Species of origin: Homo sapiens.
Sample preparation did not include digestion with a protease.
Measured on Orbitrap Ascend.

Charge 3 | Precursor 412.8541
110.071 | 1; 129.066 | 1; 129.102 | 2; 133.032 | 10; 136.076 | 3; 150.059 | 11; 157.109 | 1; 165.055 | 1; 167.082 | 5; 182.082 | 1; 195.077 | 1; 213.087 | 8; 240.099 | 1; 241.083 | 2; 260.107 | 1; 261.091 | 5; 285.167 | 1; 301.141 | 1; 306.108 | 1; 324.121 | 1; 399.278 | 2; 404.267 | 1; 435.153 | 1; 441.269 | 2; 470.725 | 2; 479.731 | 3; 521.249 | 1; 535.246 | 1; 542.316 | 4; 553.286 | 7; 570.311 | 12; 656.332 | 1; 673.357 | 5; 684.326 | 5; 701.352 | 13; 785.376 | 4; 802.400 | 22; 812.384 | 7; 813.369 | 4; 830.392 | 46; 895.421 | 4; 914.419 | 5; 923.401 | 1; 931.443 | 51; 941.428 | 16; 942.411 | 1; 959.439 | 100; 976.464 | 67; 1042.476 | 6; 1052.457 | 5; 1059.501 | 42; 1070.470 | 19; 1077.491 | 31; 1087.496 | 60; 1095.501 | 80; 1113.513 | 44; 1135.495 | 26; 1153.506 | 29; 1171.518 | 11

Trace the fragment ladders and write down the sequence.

Converting the precursor at m/z 412.8541 (3+) to neutral mass gives 1235.540 Da.

b-ion series, N-terminus onward, starting at 1.007 (a proton):
b2 285.167: +284.160 = perhaps Q + R (order unknown)
b3 441.269: +156.102 = R
b4 570.311: +129.042 = E
b5 701.352: +131.041 = M
b6 830.392: +129.040 = E
b7 959.439: +129.047 = E
b8 1087.496: +128.057 = Q
Last b -> MH+ - H2O (whole peptide): 131.04 = M

What the steps support is <284.160>REMEEQM; they leave the rest open.

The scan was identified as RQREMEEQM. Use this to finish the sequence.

The gap of 284.160 is RQ, calculated 284.160.
Total: 1235.539 Da calculated, 1235.540 Da from the precursor.

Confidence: 99%
Peak annotations: y1 at 150.059 | y2-H2O at 260.107 | y2-NH3 at 261.091 | b2 at 285.167 | b3 at 441.269 | b8-H2O++ at 535.246 | a4 at 542.316 | b4-NH3 at 553.286 | b4 at 570.311 | a5 at 673.357 | b5-NH3 at 684.326 | b5 at 701.352 | a6 at 802.400 | b6-H2O at 812.384 | b6-NH3 at 813.369 | b6 at 830.392 | a7 at 931.443 | b7-H2O at 941.428 | b7-NH3 at 942.411 | b7 at 959.439 | a8 at 1059.501 | b8-NH3 at 1070.470 | b8 at 1087.496